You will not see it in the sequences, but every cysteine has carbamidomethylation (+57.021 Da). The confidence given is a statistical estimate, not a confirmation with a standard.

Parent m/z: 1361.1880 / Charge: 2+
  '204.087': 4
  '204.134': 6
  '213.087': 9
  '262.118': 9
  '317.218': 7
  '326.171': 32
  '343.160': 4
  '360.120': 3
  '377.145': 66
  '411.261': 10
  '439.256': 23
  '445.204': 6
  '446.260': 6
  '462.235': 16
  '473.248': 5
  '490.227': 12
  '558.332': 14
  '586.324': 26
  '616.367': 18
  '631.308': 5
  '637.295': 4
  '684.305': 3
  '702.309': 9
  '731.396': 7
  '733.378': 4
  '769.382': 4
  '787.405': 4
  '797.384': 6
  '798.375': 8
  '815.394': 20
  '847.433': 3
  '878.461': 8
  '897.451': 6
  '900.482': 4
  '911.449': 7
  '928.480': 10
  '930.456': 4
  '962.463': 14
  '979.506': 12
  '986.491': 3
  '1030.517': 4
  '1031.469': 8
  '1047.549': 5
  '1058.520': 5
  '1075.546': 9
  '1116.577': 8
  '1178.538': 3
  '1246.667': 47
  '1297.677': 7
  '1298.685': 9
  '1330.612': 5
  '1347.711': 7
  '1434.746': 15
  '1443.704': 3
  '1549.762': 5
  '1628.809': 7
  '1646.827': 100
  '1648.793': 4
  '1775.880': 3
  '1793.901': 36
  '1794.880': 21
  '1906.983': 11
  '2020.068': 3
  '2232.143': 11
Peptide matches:
  FNDIPDLLFPDSTPGLTFDGLELGK: high
PTMs: none | Formula: C126H189N27O40 | Monoisotopic mass: 2720.3585 Da | Explained intensity: 80% | Bond coverage: 18 of 24 | Protein's organism: Psylliodes chrysocephalus | Measured neutral mass: 2720.361 Da | Order not shown by the fragments: F1-N2, P5-D6, P14-L16, G20-L21, G24-K25
Fragment matches: y_2 at 204.134; PD internal at 213.087; b_2 at 262.118; y_3 at 317.218; DIP internal at 326.171; NDI internal at 343.160; b_3-NH3 at 360.120; b_3 at 377.145; IPDL internal at 439.256; y_4 at 446.260; a_4 at 462.235; b_4 at 490.227; PDLLF internal at 586.324; y_6 at 616.367; PGLTFD internal at 631.308; b_6-H2O at 684.305; b_6 at 702.309; y_7 at 731.396; b_7-H2O at 797.384; b_7 at 815.394; y_8 at 878.461; y_17^2 at 897.451; a_8 at 900.482; b_8-NH3 at 911.449; b_8 at 928.480; y_9 at 979.506; a_9 at 1047.549; b_9-NH3 at 1058.520; b_9 at 1075.546; y_21^2 at 1116.577; y_12 at 1246.667; y_13 at 1347.711; y_14 at 1434.746; y_15 at 1549.762; y_16-H2O at 1628.809; y_16 at 1646.827; y_17-H2O at 1775.880; y_17 at 1793.901; y_18 at 1906.983; y_19 at 2020.068; y_21 at 2232.143

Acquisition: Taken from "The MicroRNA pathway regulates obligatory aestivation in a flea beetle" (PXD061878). The origin of the sample is Psylliodes chrysocephalus. Sample details: material: whole body, adult females (pool of 4). The peptides come from proteins digested with trypsin. Instrument: Q Exactive, HCD.